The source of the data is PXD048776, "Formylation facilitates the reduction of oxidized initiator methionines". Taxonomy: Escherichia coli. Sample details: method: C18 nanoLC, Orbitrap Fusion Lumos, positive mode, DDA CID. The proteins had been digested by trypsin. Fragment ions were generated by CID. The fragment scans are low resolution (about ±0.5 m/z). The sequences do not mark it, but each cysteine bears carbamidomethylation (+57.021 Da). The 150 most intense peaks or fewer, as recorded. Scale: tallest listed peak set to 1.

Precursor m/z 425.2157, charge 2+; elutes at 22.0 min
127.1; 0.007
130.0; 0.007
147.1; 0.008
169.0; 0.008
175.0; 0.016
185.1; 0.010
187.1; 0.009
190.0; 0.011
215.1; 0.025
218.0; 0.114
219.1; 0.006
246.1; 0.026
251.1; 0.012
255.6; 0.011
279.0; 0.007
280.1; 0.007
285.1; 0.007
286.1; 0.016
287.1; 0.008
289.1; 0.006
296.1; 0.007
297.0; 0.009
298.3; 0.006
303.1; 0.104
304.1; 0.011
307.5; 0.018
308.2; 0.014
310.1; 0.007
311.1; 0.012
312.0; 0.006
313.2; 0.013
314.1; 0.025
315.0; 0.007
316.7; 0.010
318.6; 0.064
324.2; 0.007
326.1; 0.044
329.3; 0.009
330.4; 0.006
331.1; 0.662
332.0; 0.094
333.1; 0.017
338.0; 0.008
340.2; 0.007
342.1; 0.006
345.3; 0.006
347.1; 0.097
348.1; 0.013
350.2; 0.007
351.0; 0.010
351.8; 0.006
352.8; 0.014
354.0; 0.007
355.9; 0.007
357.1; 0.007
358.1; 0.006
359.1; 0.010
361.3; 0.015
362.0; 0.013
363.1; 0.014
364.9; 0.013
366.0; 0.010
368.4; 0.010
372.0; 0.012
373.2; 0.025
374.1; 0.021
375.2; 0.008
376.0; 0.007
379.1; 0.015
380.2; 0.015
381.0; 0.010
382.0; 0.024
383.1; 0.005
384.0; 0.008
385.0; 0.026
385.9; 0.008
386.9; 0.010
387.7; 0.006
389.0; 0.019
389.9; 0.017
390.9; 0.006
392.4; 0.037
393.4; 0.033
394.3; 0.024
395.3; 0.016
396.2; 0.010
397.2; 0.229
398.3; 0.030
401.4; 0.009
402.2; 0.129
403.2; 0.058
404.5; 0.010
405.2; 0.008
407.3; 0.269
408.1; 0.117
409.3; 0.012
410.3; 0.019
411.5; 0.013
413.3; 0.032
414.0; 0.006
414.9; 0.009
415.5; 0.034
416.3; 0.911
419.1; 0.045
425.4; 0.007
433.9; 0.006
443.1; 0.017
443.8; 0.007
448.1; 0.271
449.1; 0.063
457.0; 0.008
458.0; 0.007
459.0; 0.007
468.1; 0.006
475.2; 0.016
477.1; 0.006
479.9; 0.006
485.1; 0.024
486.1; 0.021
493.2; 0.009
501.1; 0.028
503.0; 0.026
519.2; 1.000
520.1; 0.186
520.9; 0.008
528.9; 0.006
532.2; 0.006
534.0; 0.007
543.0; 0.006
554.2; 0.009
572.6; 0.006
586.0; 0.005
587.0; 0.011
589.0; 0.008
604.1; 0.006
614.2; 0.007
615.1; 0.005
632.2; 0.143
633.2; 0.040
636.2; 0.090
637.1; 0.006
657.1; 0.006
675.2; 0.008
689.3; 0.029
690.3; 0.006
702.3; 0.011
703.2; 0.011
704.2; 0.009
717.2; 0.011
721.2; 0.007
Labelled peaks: 246.1 = y2, 347.1 = y3, 448.1 = y4, 519.2 = y5, 632.2 = y6, 689.3 = y7, 218.0 = b2, 331.1 = b3, 402.2 = b4, 503.0 = b5, 501.1 = y5-H2O, 485.1 = b5-H2O, 303.1 = a3, 416.3 = precursor-H2O++, 449.1 = y4 isotope, 520.1 = y5 isotope, 633.2 = y6 isotope, 690.3 = y7 isotope
Possible identities: {"CGIATTAR": "99%"}
Mods: only the fixed ones | Molecular formula: C33H60N12O12S | Intensity explained: 62% | Protein: Oxidoreductase YdhF (ydhF, P76187) | Location: 84-91 | Taxon: Escherichia coli | Precursor neutral mass: 848.417 Da